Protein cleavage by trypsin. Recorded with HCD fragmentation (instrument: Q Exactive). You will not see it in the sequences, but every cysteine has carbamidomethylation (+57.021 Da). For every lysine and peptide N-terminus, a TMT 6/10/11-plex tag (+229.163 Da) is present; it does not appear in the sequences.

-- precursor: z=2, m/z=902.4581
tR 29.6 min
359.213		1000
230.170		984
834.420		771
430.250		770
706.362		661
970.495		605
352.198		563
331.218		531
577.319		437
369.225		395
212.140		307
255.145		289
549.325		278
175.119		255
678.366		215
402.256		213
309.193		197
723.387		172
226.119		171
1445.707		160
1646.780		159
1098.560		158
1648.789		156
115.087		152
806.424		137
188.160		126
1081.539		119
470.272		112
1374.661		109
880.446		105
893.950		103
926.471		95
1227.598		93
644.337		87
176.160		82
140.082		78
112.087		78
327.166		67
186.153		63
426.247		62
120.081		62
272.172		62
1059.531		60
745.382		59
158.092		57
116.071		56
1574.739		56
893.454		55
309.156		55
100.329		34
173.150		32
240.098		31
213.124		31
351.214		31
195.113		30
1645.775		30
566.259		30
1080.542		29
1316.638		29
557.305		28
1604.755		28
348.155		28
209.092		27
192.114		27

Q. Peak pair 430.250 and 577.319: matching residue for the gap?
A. Gap 147.069: phenylalanine (F), residue mass 147.068.

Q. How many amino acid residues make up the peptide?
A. It contains 14 residues.

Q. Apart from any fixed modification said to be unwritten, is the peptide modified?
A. No modification to report.

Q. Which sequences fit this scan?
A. {"EAFEQPQTSSTPPR": "99%"}

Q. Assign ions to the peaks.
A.
- y1, 175.119
- y2, 272.172
- y3, 369.225
- y4, 470.272
- y5, 557.305
- y6, 644.337
- y7, 745.382
- y9, 970.495
- y10, 1098.560
- y11, 1227.598
- y12, 1374.661
- y13, 1445.707
- b1, 359.213
- b2, 430.250
- b3, 577.319
- b4, 706.362
- b5, 834.420
- b7, 1059.531
- y1-NH3, 158.092
- y2-NH3, 255.145
- y3-H2O, 351.214
- y3-NH3, 352.198
- y10-H2O, 1080.542
- b10-H2O, 1316.638
- a1, 331.218
- a2, 402.256
- a3, 549.325
- a4, 678.366
- a5, 806.424
- p-H2O 2+, 893.454
- p-NH3 2+, 893.950
- int. PP, 195.113
- int. QP, 226.119
- int. PQT-H2O, 309.156
- int. PQT, 327.166
- int. AFE, 348.155
- immonium R-NH3, 112.087
- immonium F, 120.081
- intact tag, 230.170

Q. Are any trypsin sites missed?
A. No missed cleavages.

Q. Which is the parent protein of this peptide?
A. Dual specificity mitogen-activated protein kinase kinase 6 (Map2k6, P70236), residues 18 to 31; it is shared, with other genes numbering 1.

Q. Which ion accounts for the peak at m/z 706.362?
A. m/z 706.362 is b4: the first 4 residues (EAFE), charge 1+.

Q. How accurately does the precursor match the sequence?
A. The calculated m/z equals 902.4574; accordingly, the error equals +0.8 ppm.